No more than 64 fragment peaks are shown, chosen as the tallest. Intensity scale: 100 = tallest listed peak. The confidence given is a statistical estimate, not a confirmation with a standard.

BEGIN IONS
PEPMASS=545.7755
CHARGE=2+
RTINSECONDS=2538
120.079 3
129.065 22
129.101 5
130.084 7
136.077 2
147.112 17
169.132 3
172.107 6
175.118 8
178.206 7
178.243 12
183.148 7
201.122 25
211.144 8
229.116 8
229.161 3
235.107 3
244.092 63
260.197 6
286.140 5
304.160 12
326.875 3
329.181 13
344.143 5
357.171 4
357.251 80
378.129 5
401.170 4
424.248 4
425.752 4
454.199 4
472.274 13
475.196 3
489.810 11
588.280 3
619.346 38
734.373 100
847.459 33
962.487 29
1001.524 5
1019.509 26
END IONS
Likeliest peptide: AGDLDFDPLK 0.99
Formula: C49H75N11O17
Calculated mass: 1089.5342 Da
Precursor error: +2.0 ppm
Matched intensity: 80%
Backbone bonds with an ion: 9 of 9
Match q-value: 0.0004
Protein match: Uncharacterized protein (I4F81_008238, A0ACC3C6D4)
Location: 195-204
Peak identities:
- imm(F), 120.079
- b(2), 129.065
- y(1)-H2O, 129.101
- y(1)-NH3, 130.084
- y(1), 147.112
- PL-CO internal, 183.148
- PL internal, 211.144
- b(3), 244.092
- y(2), 260.197
- GDL internal, 286.140
- a(4), 329.181
- DLD internal, 344.143
- b(4), 357.171
- y(3), 357.251
- DFD internal, 378.129
- GDLD internal, 401.170
- b(5)-H2O, 454.199
- y(4), 472.274
- y(5), 619.346
- y(6), 734.373
- y(7), 847.459
- y(8), 962.487
- y(9), 1019.509

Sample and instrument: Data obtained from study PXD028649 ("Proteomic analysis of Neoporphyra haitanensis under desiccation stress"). Sample: Pyropia haitanensis. The sample: material: thalli; treatment: hydrated (control). The protein sample was treated with trypsin for digestion. How were the spectra acquired? On Orbitrap Fusion Lumos, using HCD.